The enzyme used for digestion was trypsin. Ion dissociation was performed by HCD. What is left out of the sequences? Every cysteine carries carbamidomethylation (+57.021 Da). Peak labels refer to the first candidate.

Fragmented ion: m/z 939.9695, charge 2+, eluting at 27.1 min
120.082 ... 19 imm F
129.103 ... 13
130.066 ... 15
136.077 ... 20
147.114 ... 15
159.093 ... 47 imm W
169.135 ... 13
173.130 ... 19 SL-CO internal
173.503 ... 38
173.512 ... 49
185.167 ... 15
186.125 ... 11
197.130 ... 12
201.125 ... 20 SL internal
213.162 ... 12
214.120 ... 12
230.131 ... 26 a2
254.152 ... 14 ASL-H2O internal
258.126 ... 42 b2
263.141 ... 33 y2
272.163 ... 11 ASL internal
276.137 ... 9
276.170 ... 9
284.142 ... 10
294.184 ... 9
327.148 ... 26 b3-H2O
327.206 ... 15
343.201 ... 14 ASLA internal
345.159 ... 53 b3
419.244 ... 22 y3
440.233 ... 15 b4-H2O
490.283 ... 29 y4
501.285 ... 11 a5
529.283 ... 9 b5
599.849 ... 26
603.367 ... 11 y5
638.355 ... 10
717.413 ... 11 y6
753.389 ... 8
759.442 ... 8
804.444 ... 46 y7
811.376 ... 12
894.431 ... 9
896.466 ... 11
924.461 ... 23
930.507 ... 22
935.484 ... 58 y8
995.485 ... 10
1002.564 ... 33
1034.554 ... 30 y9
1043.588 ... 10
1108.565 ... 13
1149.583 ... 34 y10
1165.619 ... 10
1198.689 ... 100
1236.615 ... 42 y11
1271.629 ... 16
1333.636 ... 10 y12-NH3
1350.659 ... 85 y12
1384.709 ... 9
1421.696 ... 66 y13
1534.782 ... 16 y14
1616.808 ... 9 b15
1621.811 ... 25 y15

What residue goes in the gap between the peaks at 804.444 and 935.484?
A gap of 131.040 fits methionine (M), residue mass 131.040.

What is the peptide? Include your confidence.
WASLANSDVMSNIARPF
Match confidence: almost certain, 99%

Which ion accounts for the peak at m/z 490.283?
m/z 490.283 = y4; the last 4 residues (ARPF), charge 1+.